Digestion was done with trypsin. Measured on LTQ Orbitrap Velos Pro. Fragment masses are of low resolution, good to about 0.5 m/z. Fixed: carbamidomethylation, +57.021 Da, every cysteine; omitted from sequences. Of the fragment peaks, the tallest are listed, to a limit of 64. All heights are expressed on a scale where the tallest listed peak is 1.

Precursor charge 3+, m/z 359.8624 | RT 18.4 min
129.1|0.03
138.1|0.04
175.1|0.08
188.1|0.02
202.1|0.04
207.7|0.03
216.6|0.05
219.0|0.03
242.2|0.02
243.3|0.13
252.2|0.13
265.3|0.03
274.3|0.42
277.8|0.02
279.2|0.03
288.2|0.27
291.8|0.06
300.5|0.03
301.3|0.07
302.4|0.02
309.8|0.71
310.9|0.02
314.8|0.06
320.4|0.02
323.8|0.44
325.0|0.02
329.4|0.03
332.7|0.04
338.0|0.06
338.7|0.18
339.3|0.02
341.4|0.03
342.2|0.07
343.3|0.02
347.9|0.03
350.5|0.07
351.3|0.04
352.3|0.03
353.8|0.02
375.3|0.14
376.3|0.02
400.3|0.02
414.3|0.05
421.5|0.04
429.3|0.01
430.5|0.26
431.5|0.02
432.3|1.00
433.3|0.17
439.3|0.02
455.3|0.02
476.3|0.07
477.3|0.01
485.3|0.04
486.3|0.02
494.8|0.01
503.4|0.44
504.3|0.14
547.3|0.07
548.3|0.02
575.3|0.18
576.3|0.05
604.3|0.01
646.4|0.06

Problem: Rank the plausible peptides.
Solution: AM[Oxidation]KEVAGSLR (prob. 0.99)

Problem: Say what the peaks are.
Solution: y1 175.1; b2 219.0; y5-H2O^2 243.3; y5^2 252.2; y2 288.2; b6^2 323.8; y3 375.3; y3 M+1 376.3; y4-H2O 414.3; y8^2 430.5; y4 432.3; y4 M+1 433.3; b4 476.3; b4 M+1 477.3; y5 503.4; y5 M+1 504.3; b5 575.3; b5 M+1 576.3; b6 646.4

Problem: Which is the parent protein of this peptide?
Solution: ATP synthase subunit alpha (atpA, P9WPU7), residues 385 to 394.

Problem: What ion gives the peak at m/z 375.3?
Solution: The annotation at m/z 375.3 is y3, which stands for the last 3 residues (SLR), charge 1+.

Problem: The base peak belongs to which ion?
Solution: m/z 432.3 represents y4, namely the last 4 residues (GSLR), charge 1+.